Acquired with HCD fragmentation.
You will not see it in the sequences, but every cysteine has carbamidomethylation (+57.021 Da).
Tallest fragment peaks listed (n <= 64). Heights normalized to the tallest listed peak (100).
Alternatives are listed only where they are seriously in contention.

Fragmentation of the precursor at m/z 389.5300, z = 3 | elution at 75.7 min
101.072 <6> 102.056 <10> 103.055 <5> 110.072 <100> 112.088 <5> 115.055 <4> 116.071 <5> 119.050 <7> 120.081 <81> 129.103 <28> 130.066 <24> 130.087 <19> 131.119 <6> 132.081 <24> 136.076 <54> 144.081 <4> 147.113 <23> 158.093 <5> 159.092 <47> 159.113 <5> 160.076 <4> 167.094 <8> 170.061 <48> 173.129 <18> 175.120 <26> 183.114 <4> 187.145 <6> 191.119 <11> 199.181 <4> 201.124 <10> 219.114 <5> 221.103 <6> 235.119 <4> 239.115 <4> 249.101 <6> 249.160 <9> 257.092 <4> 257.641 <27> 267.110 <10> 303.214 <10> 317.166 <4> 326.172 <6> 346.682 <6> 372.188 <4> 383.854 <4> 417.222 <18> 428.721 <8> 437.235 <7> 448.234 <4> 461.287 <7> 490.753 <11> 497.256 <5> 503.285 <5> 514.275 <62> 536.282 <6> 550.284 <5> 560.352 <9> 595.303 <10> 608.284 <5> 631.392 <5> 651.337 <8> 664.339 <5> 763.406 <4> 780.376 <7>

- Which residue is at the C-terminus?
  R, that is, arginine.

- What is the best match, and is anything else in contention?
  WSIQ(deam)HPGGQR (prob. 99%)

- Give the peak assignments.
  {"110.072": "imm(H)", "514.275": "y5", "159.092": "imm(W)", "257.641": "y5^2", "175.120": "y1", "417.222": "y4", "490.753": "y9^2", "651.337": "y6", "780.376": "y7", "101.072": "imm(Q)", "326.172": "y6^2", "158.093": "y1-17", "112.088": "imm(R-17)", "383.854": "prec-17^3"}

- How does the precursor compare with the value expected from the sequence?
  The m/z calculates to 389.5282, so the error is +4.5 ppm.

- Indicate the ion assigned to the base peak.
  The peak at m/z 110.072 comes from imm(H), that is, the immonium ion of histidine.

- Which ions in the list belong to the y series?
  y1, y4, y5, y6, y7 and y9.

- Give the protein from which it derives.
  Acyl-CoA 6-desaturase (FADS2, O95864), residues 49 to 58.